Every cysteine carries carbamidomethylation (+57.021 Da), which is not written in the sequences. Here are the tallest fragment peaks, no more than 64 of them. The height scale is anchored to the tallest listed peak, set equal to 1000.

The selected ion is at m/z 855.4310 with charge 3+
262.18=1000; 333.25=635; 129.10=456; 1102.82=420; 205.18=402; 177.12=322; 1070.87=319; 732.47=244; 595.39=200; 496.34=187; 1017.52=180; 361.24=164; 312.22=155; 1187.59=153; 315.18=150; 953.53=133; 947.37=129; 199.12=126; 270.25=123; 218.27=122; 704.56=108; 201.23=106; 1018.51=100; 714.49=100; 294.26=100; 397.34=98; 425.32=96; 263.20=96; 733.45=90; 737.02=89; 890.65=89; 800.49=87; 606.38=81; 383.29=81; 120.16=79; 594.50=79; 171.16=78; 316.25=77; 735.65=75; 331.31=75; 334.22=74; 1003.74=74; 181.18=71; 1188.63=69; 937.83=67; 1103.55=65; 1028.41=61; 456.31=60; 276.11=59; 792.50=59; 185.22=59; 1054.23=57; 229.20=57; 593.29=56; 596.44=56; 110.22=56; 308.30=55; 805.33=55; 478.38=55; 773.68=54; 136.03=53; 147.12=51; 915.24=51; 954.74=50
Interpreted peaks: y1 +K (147.12); y2 +A (218.27); y3 +I (331.31); y6 +GM[+15.9949]A (606.38); y8 +GE (792.50); y10 +PQ (1017.52); y14^2 (737.02); y15^2 +H (805.33); y17^2 +AV (890.65); y18^2 +I (947.37); y19^2 +L (1003.74); y20^2 +T (1054.23); y21^2 +P (1102.82); b2 +GF (205.18); b3 +G (262.18); b4 +V (361.24); b12^2 (595.39); y1-H2O (129.10); y2-NH3 (201.23); a2 (177.12); a4 (333.25); imm(F) (120.16); y10 iso1 (1018.51)
Hits:
  GFGVPTLIAVHPENDPQGEGM[+15.9949]AIAK, 0.99
Modified residues: oxidation on M21 | Formula: C113H178N30O36S | Monoisotopic mass: 2563.2741 Da | Precursor mass error: -1.1 ppm | Share of listed intensity explained: 56% | Cleavages seen: 16 of 24 | Neutral mass: 2563.271 Da

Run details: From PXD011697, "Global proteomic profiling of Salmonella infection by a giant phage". Conditions of this sample: organism: Salmonella enterica serovar Typhimurium; material: cells; medium: M9CA medium with glucose. Proteins were digested with trypsin. Instrument for these spectra: Orbitrap Fusion Lumos. The fragment scans are low resolution (about ±0.5 m/z).